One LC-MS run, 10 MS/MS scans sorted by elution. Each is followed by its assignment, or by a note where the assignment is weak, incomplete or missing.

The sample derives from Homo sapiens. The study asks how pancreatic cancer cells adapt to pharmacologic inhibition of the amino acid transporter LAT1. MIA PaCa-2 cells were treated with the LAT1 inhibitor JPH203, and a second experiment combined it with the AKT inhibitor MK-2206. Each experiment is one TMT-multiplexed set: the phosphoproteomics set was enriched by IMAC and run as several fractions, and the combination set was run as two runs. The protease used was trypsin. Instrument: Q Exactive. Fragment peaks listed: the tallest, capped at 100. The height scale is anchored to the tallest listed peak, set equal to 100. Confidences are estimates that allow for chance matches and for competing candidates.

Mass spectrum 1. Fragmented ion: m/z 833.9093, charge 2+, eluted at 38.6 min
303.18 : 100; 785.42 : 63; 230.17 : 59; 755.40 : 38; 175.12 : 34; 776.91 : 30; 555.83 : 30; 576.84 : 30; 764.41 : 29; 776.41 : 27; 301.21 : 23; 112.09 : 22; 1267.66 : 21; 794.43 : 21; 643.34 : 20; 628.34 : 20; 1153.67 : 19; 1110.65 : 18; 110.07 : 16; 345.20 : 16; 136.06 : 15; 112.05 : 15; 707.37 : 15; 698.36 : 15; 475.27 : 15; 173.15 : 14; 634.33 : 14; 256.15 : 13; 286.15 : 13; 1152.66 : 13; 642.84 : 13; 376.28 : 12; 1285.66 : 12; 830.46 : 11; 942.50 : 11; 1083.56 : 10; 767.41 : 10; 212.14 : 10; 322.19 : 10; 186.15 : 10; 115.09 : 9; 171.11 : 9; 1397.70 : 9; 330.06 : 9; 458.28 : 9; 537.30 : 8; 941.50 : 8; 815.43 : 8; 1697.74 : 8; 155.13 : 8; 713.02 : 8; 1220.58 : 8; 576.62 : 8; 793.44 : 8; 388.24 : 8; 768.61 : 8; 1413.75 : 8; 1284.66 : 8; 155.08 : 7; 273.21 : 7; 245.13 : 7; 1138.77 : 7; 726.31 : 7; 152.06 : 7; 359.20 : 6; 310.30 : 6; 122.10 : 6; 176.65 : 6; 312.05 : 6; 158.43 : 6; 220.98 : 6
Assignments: Imm-R-NH3 at 112.09; y1 at 175.12; intact tag at 230.17; a1 at 273.21; y2-NH3 at 286.15; b1 at 301.21; y2 at 303.18; b2 at 388.24; b3 at 475.27; y5 at 628.34; b6-H2O at 698.36; b8-H3PO4 at 941.50
Call: [TMT6plex]-ASSSGPRS[Phospho]PLDQR
Assignment confidence: 75%
Next best: [TMT6plex]-ASSS[Phospho]GPRSPLDQR 25%
The site of the modification is ambiguous.
From protein: Chromodomain-helicase-DNA-binding protein 1 (CHD1, O14646)
Protein's organism: Homo sapiens

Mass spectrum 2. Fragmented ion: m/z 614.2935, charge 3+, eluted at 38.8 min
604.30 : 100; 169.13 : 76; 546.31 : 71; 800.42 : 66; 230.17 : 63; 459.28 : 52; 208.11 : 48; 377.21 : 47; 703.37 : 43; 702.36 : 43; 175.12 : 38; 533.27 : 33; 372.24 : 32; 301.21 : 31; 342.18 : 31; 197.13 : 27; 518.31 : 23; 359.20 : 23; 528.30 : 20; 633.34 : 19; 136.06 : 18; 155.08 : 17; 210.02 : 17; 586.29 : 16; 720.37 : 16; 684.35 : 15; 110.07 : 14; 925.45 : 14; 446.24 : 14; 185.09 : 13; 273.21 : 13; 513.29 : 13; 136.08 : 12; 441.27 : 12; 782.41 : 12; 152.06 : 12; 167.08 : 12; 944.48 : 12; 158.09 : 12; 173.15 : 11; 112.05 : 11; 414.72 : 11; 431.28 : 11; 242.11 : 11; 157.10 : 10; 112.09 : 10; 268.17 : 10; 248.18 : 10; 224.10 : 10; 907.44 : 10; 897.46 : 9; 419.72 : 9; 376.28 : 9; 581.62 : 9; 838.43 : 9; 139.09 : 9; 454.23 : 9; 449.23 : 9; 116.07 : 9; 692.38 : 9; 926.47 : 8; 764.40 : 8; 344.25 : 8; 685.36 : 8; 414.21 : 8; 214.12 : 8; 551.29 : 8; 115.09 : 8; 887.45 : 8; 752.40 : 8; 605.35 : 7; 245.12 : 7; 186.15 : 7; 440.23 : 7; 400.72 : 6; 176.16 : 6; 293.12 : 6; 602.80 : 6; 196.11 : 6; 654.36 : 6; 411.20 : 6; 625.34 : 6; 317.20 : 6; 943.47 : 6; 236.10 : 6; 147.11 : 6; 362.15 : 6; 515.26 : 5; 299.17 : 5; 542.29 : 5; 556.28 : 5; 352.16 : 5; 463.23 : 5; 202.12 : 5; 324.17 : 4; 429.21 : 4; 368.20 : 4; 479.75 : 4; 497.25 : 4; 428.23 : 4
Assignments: Imm-R-NH3 at 112.09; int. PG at 155.08; int. SP-CO at 157.10; y1-NH3 at 158.09; int. SP-H2O at 167.08; int. PV-CO at 169.13; y1 at 175.12; int. SP at 185.09; int. PV at 197.13; int. PGS-H2O at 224.10; intact tag at 230.17; int. PGS at 242.11; y2-NH3 at 245.12; int. PVA at 268.17; a1 at 273.21; b1 at 301.21; y3-NH3 at 342.18; a2 at 344.25; y3 at 359.20; b2 at 372.24; y8 2+ at 400.72; y4-H2O at 428.23; y4-NH3 at 429.21; a3 at 431.28; b3-H2O at 441.27; y4 at 446.24; b3 at 459.28; y5-H2O at 515.26; a4 at 518.31; b4-H2O at 528.30; y5 at 533.27; b4 at 546.31; y6-H2O at 586.29; y6 at 604.30; a5 at 605.35; b5 at 633.34; y7-H2O at 685.36; b6-H3PO4 at 702.36; y7 at 703.37; y8-H2O at 782.41; y8 at 800.42; y9 at 887.45; y10-H2O at 926.47; b9-H3PO4 at 943.47; y10 at 944.48
Call: [TMT6plex]-AASSSS[Phospho]PGSPVASSPSR
Assignment confidence: 60%
Next best: [TMT6plex]-AASSSSPGS[Phospho]PVASSPSR 35%
The site of the modification is ambiguous.
From protein: Golgi-specific brefeldin A-resistance guanine nucleotide exchange factor 1 (GBF1, Q92538)
Protein's organism: Homo sapiens

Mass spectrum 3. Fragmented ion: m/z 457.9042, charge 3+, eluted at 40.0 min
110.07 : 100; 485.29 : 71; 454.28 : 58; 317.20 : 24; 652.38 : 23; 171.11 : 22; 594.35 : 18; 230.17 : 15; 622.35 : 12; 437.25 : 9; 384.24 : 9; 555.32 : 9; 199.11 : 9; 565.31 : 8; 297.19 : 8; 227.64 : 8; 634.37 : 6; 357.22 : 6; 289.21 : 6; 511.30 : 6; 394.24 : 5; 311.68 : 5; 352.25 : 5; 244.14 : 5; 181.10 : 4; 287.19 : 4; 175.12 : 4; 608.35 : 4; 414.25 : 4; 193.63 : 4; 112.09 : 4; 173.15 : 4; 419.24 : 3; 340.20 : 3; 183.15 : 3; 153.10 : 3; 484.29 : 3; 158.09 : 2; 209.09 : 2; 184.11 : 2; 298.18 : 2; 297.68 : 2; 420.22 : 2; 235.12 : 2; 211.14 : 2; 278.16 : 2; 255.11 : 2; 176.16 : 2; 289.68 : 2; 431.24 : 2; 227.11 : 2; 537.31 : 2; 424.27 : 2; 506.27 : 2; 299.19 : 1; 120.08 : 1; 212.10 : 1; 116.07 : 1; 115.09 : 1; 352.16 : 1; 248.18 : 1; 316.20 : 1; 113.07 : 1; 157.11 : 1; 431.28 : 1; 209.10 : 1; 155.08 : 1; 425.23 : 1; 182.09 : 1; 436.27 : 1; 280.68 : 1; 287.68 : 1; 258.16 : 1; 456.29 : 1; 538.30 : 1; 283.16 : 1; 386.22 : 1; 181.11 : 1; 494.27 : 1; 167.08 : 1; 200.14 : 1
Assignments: Imm-H at 110.07; Imm-R-NH3 at 112.09; y1-H2O at 157.11; y1-NH3 at 158.09; int. PT-CO at 171.11; y1 at 175.12; int. PT-H2O at 181.10; int. AH-CO at 181.11; int. PL-CO at 183.15; int. PT at 199.11; int. AH at 209.10; int. PL at 211.14; y4-H3PO4 2+ at 227.64; intact tag at 230.17; int. HP at 235.12; y2-H3PO4 at 244.14; a1 at 289.21; b4 2+ at 311.68; b1 at 317.20; y3-H3PO4 at 357.22; b2 at 414.25; y4-H3PO4 at 454.28; b3 at 485.29; y5-H3PO4 at 555.32; a4 at 594.35; b4 at 622.35; y6-H3PO4 at 652.38
Call: [TMT6plex]-SPAHPTPLS[Phospho]R
Assignment confidence: 99%
Next best: n/a
Formula: C54[13C]4H96N16[15N]O19P
Backbone bonds with an ion: 5 of 9
From protein: Metal transporter CNNM4 (CNNM4, Q6P4Q7)
Protein's organism: Homo sapiens

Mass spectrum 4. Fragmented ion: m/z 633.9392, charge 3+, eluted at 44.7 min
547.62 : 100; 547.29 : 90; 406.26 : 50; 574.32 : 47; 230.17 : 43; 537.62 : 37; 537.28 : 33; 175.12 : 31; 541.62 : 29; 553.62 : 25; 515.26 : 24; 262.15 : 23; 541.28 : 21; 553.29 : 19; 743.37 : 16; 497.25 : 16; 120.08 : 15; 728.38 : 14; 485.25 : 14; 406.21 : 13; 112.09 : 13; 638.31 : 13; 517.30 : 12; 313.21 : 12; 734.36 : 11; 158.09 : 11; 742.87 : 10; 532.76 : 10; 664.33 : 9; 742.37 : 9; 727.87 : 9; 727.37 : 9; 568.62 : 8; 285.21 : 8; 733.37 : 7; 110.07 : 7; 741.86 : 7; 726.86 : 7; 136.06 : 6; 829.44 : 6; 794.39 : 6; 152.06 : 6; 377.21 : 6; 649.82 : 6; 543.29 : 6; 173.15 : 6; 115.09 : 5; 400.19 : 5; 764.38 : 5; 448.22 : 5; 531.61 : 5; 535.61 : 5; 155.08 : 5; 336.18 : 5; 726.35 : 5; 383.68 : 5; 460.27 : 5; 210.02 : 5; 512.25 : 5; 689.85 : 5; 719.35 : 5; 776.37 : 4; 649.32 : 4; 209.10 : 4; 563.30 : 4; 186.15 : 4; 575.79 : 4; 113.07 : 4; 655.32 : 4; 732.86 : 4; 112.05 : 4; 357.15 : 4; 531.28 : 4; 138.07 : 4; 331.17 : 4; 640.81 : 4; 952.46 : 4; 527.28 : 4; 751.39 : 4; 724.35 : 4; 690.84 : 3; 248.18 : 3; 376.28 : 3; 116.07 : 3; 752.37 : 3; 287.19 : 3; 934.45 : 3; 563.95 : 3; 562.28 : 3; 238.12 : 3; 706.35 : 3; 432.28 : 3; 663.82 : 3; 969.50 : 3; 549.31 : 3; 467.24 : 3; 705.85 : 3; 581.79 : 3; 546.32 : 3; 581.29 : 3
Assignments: Imm-R-NH3 at 112.09; Imm-F at 120.08; y1-NH3 at 158.09; y1 at 175.12; intact tag at 230.17; y2 at 262.15; y3-H3PO4 at 331.17; y6-H3PO4 2+ at 336.18; b1 at 377.21; b2-CH4SO at 460.27; y5-H3PO4 at 515.26; b3-CH4SO at 517.30; b4-CH4SO at 574.32; b3 at 581.29; b4 at 638.31
Call: [TMT6plex]-M[Oxidation]FGGPGT[Phospho]ASRPSS[Phospho]SR
Assignment confidence: 40%
Next best: [TMT6plex]-M[Oxidation]FGGPGTAS[Phospho]RPSS[Phospho]SR 25%; [TMT6plex]-M[Oxidation]FGGPGT[Phospho]ASRPS[Phospho]SSR 10%; [TMT6plex]-M[Oxidation]FGGPGTAS[Phospho]RPS[Phospho]SSR 10%; something unlisted 15%
The site of the modification is ambiguous.
From protein: Vimentin (VIM, P08670)
Protein's organism: Homo sapiens

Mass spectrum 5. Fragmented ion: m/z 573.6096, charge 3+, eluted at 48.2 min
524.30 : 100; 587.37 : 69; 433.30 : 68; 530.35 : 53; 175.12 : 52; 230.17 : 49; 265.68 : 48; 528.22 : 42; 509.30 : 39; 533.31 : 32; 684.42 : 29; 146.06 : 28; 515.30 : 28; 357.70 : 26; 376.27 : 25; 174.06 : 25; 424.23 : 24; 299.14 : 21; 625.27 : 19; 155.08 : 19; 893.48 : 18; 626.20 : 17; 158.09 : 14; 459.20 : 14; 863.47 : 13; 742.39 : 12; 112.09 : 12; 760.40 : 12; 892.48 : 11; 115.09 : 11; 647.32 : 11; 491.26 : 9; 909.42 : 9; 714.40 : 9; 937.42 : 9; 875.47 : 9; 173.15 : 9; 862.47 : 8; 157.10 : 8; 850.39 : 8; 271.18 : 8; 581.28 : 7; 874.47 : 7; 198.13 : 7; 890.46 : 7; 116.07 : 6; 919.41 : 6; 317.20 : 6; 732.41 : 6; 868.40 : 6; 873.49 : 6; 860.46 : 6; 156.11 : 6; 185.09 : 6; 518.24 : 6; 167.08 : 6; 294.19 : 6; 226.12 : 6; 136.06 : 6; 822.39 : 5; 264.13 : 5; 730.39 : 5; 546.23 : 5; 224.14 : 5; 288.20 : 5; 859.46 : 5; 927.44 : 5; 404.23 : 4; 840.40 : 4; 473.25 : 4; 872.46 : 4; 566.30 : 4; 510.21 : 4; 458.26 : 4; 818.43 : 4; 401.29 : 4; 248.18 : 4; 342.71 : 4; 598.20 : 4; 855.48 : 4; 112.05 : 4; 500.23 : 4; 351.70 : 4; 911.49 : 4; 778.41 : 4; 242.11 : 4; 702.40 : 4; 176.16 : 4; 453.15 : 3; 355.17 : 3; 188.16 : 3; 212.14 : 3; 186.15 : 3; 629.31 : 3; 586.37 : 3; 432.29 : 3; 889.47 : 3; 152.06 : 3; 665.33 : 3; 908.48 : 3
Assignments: Imm-R-NH3 at 112.09; a1 at 146.06; b1 at 174.06; intact tag at 230.17; y3 2+ at 265.68; y4 2+ at 294.19; y5 2+ at 342.71; y1 at 376.27; y2 at 433.30; b3 at 459.20; a4 at 518.24; b4-H2O at 528.22; y3 at 530.35; b4 at 546.23; y4 at 587.37; b5-H2O at 625.27; y5 at 684.42; a7 at 840.40; b7-H2O at 850.39; b7 at 868.40; b8-H3PO4 at 937.42
Call: [Acetyl]-MERSPPQS[Phospho]PGPGK[TMT6plex]
Assignment confidence: 50%
Next best: [Acetyl]-MERS[Phospho]PPQSPGPGK[TMT6plex] 45%
The site of the modification is ambiguous.
From protein: Thioredoxin reductase 3 (TXNRD3, Q86VQ6)
Protein's organism: Homo sapiens

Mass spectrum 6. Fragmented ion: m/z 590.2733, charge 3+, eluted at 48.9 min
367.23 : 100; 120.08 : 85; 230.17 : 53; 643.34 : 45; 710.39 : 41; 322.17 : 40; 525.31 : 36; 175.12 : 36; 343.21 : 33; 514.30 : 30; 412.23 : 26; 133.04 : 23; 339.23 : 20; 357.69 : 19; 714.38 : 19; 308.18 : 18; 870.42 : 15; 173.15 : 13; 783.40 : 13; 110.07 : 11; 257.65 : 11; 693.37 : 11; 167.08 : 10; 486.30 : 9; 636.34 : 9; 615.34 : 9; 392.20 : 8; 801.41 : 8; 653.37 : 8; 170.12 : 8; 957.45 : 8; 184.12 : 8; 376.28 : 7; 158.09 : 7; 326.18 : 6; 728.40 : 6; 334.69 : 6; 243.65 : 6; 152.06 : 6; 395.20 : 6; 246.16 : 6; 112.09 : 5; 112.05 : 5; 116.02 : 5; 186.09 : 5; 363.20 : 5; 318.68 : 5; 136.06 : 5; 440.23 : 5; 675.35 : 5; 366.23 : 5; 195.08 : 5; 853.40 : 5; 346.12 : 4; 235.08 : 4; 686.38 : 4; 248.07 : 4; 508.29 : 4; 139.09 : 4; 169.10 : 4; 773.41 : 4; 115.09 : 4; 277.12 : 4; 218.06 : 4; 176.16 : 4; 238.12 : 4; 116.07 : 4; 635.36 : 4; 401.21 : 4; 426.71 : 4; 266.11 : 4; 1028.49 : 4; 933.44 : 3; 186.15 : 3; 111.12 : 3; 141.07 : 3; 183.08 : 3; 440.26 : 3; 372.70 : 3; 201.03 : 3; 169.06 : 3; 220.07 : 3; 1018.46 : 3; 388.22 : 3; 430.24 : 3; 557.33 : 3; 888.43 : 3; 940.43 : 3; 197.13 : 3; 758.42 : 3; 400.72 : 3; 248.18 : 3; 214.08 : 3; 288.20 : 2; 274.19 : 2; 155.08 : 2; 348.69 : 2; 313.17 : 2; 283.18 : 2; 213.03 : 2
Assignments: Imm-H at 110.07; Imm-R-NH3 at 112.09; Imm-F at 120.08; Imm-C(cam) at 133.04; y1-NH3 at 158.09; int. PA at 169.10; y1 at 175.12; b1 2+ at 184.12; int. GQ at 186.09; int. C[Carbamidomethyl]G at 218.06; int. SC[Carbamidomethyl]-CO at 220.07; intact tag at 230.17; y2 at 246.16; int. SC[Carbamidomethyl] at 248.07; b2 2+ at 257.65; int. FE at 277.12; b3-H2O 2+ at 313.17; b3 2+ at 322.17; y3-NH3 at 326.18; a1 at 339.23; y3 at 343.21; int. C[Carbamidomethyl]GQ at 346.12; b4-H2O 2+ at 348.69; b4 2+ at 357.69; b1 at 367.23; b5-H2O 2+ at 392.20; b5 2+ at 401.21; y4-H3PO4 at 412.23; a2 at 486.30; b2 at 514.30; y5-H3PO4 at 525.31; a3 at 615.34; b3 at 643.34; y6-H3PO4 at 653.37; a4 at 686.38; y7-H3PO4 at 710.39; b4 at 714.38; a5 at 773.41; b5-H2O at 783.40; b5 at 801.41; y8-H3PO4 at 870.42; y9-H3PO4 at 957.45; b7 at 1018.46; y10-H3PO4 at 1028.49
Call: [TMT6plex]-HFEASC[Carbamidomethyl]GQLS[Phospho]PAR
Assignment confidence: 99%
Next best: n/a
Formula: C69[13C]4H115N21[15N]O25PS
Backbone bonds with an ion: 9 of 12
From protein: AP-4 complex accessory subunit Tepsin (TEPSIN, Q96N21)
Protein's organism: Homo sapiens

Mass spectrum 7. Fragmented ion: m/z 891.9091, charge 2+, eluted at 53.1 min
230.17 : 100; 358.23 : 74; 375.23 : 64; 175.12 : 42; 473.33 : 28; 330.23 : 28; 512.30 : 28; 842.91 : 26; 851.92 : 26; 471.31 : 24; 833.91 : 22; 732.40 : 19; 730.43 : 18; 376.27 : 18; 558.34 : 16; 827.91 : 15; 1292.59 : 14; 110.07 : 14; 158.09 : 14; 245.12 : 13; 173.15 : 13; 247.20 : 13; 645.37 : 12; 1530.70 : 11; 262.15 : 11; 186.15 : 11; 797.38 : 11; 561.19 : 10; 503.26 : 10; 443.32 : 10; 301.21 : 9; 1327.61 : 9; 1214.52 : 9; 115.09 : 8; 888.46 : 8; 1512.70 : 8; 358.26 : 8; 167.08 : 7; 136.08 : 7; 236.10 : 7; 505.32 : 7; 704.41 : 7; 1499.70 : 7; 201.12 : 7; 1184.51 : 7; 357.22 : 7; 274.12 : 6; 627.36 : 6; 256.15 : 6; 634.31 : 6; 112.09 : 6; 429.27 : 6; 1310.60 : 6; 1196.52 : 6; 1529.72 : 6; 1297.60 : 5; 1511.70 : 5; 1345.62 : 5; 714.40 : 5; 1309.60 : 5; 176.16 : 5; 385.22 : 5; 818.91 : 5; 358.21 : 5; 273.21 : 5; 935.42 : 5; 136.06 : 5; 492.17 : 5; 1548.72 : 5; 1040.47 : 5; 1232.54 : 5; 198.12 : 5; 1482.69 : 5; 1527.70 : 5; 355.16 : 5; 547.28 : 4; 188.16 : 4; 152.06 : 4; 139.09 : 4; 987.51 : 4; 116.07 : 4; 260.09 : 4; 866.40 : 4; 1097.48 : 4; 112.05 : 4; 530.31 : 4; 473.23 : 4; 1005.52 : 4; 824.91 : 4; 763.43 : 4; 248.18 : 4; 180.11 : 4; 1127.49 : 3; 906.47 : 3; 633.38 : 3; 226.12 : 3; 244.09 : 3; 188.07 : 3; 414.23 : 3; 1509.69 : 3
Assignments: Imm-R-NH3 at 112.09; Imm-Y at 136.08; y1-NH3 at 158.09; y1 at 175.12; int. LS at 201.12; intact tag at 230.17; y2-NH3 at 245.12; int. SGD at 260.09; y2 at 262.15; a1 at 330.23; y3-H2O at 357.22; y3-NH3 at 358.21; b1 at 358.23; y3 at 375.23; a2 at 443.32; b2 at 471.31; y4-NH3 at 473.23; y5 at 547.28; b3 at 558.34; b4-H2O at 627.36; y6 at 634.31; b4 at 645.37; a5 at 704.41; b5-H2O at 714.40; b5 at 732.40; y7 at 797.38; parent-H3PO4 2+ at 842.91; y8-H3PO4 at 866.40; b7-H3PO4 at 888.46; y10-H3PO4 at 1040.47; y11-H3PO4 at 1127.49; y12-H3PO4 at 1214.52; b11-H3PO4 at 1310.60; y13-H3PO4 at 1327.61
Call: [TMT6plex]-QLSSSSS[Phospho]YSGDISR
Assignment confidence: 90%
Next best: [TMT6plex]-QLSSSS[Phospho]SYSGDISR 10%
The site of the modification is ambiguous.
Formula: C67[13C]4H117N19[15N]O31P
Backbone bonds with an ion: 11 of 13
From protein: Multidrug resistance-associated protein 1 (ABCC1, P33527)
Protein's organism: Homo sapiens

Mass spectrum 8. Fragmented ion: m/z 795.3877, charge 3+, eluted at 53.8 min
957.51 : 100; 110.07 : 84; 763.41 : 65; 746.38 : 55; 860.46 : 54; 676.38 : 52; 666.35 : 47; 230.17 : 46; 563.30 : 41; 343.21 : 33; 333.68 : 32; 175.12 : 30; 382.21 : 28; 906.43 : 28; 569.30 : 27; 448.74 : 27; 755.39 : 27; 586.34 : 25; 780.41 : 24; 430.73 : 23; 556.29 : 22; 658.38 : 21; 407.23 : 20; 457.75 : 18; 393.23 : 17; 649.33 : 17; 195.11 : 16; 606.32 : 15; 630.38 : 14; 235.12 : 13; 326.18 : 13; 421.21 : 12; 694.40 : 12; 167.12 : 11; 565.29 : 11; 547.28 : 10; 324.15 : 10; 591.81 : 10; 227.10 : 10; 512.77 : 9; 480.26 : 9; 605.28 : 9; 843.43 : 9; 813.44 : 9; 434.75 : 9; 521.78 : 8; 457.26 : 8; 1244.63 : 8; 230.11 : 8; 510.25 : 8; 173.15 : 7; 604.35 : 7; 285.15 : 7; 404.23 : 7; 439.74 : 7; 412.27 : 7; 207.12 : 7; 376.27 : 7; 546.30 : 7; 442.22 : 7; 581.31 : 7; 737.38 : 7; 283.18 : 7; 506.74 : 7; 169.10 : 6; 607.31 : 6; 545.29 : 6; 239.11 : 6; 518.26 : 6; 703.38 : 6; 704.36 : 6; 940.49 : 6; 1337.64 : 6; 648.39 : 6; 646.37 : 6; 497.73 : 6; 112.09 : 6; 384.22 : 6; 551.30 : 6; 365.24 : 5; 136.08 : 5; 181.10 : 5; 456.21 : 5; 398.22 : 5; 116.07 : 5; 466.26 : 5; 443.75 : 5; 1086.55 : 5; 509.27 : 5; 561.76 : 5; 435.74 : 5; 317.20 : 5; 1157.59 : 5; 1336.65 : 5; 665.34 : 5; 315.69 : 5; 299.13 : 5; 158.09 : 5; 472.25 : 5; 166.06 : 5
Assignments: Imm-H at 110.07; Imm-R-NH3 at 112.09; Imm-Y at 136.08; y1-NH3 at 158.09; int. PP-CO at 167.12; int. PA at 169.10; y1 at 175.12; int. PP at 195.11; int. EP at 227.10; int. TQ at 230.11; intact tag at 230.17; int. HT at 239.11; y5 2+ at 285.15; int. EPP at 324.15; y3-NH3 at 326.18; y6 2+ at 333.68; y3 at 343.21; a1 at 365.24; y7 2+ at 382.21; b1 at 393.23; b5-H3PO4 2+ at 407.23; int. EPPP at 421.21; y8 2+ at 430.73; b5 2+ at 456.21; b6-H3PO4 2+ at 457.75; y4 at 472.25; b2 at 480.26; b6-H2O 2+ at 497.73; b6 2+ at 506.74; int. PPPPE at 518.26; b7-H3PO4 2+ at 521.78; y5-H2O at 551.30; b7-H2O 2+ at 561.76; b3-H3PO4 at 563.30; b8-H3PO4 2+ at 565.29; y5 at 569.30; b8-H2O 2+ at 605.28; y6-NH3 at 649.33; b10-H3PO4 2+ at 665.34; y6 at 666.35; b4-H3PO4 at 676.38; y7-NH3 at 746.38; y7 at 763.41; b5-H3PO4 at 813.44; y8-NH3 at 843.43; y8 at 860.46; y9-NH3 at 940.49; y9 at 957.51; y10 at 1086.55; y11 at 1157.59; y12 at 1244.63
Call: [TMT6plex]-YST[Phospho]LHTQSAEPPPPPEPAR
Assignment confidence: 75%
Next best: [TMT6plex]-YSTLHT[Phospho]QSAEPPPPPEPAR 20%
The site of the modification is ambiguous.
From protein: CD99 antigen-like protein 2 (CD99L2, Q8TCZ2)
Protein's organism: Homo sapiens

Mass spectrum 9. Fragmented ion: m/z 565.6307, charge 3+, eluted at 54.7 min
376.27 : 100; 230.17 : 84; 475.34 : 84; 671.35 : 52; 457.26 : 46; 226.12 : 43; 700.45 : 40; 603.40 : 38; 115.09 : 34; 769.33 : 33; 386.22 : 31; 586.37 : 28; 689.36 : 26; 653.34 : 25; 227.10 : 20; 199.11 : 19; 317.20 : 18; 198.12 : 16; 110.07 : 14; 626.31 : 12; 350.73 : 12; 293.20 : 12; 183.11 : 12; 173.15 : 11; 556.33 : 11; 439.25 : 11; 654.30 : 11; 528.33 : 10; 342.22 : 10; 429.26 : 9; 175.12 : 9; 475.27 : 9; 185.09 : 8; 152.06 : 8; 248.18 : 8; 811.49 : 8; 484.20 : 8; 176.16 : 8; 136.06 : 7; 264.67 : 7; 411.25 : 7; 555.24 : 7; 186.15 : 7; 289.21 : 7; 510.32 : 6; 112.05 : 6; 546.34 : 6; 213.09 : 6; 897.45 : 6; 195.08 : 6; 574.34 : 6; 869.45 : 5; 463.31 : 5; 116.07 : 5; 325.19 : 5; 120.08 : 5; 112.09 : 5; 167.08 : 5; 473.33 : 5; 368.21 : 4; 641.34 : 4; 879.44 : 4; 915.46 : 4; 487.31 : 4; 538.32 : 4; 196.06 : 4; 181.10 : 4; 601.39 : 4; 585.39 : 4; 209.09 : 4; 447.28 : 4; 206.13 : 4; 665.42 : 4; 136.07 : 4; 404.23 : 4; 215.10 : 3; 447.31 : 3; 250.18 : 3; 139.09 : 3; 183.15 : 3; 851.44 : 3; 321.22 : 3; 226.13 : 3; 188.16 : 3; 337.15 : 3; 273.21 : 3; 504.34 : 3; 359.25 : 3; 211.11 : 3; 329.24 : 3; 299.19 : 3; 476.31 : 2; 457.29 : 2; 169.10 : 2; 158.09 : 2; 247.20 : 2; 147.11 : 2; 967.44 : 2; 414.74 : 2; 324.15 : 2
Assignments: int. DP-CO at 185.09; int. PQ-CO at 198.12; int. PE-CO at 199.11; int. PE-H2O at 209.09; int. DP at 213.09; int. VD at 215.10; int. PQ at 226.12; int. PE at 227.10; intact tag at 230.17; a1 at 289.21; b1 at 317.20; int. PEP at 324.15; int. PQV at 325.19; y4-NH3 2+ at 342.22; y4 2+ at 350.73; y1-NH3 at 359.25; y1 at 376.27; b2-H3PO4 at 386.22; b3-H3PO4 at 457.26; y2 at 475.34; b2 at 484.20; b3 at 555.24; b4-H3PO4 at 556.33; y3-H2O at 585.39; y3-NH3 at 586.37; y3 at 603.40; a4 at 626.31; b4 at 654.30; b5-H3PO4 at 671.35; y4 at 700.45; b5 at 769.33; y5-H2O at 811.49; b7-H3PO4 at 897.45
Call: [TMT6plex]-SS[Phospho]AVDPEPQVK[TMT6plex]
Assignment confidence: 98%
Next best: n/a
Formula: C65[13C]8H122N15[15N]2O26P
Backbone bonds with an ion: 9 of 10
From protein: Heterochromatin protein 1-binding protein 3 (HP1BP3, Q5SSJ5)
Protein's organism: Homo sapiens

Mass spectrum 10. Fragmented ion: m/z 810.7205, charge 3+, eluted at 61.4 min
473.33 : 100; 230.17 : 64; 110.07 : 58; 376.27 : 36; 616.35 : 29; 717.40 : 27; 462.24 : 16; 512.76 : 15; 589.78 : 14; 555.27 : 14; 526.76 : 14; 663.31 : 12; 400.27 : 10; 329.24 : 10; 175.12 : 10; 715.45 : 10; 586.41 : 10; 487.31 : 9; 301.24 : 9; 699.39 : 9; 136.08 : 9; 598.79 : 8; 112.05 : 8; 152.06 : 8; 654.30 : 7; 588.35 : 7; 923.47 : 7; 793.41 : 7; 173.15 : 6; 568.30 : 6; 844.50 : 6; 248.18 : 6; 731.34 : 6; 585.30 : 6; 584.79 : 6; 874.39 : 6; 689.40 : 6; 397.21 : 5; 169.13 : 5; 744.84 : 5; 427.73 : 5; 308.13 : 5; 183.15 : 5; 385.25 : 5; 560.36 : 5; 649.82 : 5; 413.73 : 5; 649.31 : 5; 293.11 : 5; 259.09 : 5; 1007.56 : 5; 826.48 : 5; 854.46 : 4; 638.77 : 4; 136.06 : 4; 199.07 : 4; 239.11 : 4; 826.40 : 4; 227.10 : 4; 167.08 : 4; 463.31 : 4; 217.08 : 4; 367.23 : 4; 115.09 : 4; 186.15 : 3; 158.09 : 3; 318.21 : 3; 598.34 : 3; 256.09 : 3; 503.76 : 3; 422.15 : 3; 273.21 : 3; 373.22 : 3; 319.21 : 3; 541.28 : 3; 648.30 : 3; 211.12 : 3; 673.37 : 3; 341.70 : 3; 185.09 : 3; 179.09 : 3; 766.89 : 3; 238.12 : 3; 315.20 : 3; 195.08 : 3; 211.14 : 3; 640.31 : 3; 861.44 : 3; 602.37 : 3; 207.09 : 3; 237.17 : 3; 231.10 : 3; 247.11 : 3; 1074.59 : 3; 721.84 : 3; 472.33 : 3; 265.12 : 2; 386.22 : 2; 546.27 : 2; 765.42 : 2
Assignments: Imm-H at 110.07; Imm-Y at 136.08; int. LP-CO at 183.15; int. SE-H2O at 199.07; int. TH-CO at 211.12; int. LP at 211.14; int. SE at 217.08; intact tag at 230.17; int. ET at 231.10; y2 2+ at 237.17; int. TH at 239.11; int. EE at 259.09; int. EY-CO at 265.12; int. EY at 293.11; a1 at 301.24; b1 at 329.24; y1 at 376.27; b2 at 400.27; int. EYE at 422.15; b6 2+ at 427.73; b7-H3PO4 2+ at 462.24; y2 at 473.33; b3 at 487.31; b8-H3PO4 2+ at 526.76; b9-H3PO4 2+ at 555.27; y3 at 586.41; a4 at 588.35; b4-H2O at 598.34; b10-H3PO4 2+ at 598.79; b4 at 616.35; b10-H2O 2+ at 638.77; b11-H3PO4 2+ at 663.31; a5 at 689.40; b5-H2O at 699.39; y4 at 715.45; b5 at 717.40; b12-H3PO4 2+ at 744.84; y5-H2O at 826.48; y5 at 844.50; b6 at 854.46; y6 at 1007.56
Call: [TMT6plex]-VASETHS[Phospho]EGSEYEELPK[TMT6plex]
Assignment confidence: 99%
Next best: n/a
Formula: C96[13C]8H163N22[15N]2O40P
Backbone bonds with an ion: 12 of 16
From protein: Protein PRRC2B (PRRC2B, Q5JSZ5)
Protein's organism: Homo sapiens